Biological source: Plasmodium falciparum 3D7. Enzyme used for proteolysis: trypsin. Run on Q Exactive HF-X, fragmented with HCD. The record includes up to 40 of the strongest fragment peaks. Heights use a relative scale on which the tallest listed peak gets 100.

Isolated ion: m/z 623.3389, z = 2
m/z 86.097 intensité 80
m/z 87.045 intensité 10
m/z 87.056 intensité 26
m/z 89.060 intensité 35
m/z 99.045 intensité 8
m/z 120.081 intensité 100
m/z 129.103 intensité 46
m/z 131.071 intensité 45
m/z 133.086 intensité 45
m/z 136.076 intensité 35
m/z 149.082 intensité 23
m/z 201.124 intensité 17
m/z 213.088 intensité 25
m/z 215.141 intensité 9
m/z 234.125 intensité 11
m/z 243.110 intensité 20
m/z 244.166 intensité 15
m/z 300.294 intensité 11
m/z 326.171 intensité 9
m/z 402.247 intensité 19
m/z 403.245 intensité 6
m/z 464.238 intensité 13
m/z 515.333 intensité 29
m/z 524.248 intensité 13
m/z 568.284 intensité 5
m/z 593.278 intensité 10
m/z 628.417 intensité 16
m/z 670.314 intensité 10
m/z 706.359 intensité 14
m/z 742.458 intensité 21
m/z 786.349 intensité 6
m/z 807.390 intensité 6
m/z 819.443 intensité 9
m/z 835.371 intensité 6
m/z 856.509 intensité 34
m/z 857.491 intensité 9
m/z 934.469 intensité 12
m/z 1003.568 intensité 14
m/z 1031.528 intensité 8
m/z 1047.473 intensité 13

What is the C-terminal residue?
R = arginine.

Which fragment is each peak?
402.247: y3; 515.333: y4; 628.417: y5; 742.458: y6; 856.509: y7; 1003.568: y8; 243.110: b3; 86.097: immonium L/I; 87.056: immonium N; 120.081: immonium F

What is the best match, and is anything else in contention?
GANFNNLLNLR
How sure: very high

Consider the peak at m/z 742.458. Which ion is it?
m/z 742.458 represents y6, namely the last 6 residues (NLLNLR), charge 1+.

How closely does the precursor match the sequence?
By calculation the m/z is 623.3386, which means an error of +0.5 ppm.

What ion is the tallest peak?
The ion at m/z 120.081 is immonium F, corresponding to the immonium ion of phenylalanine.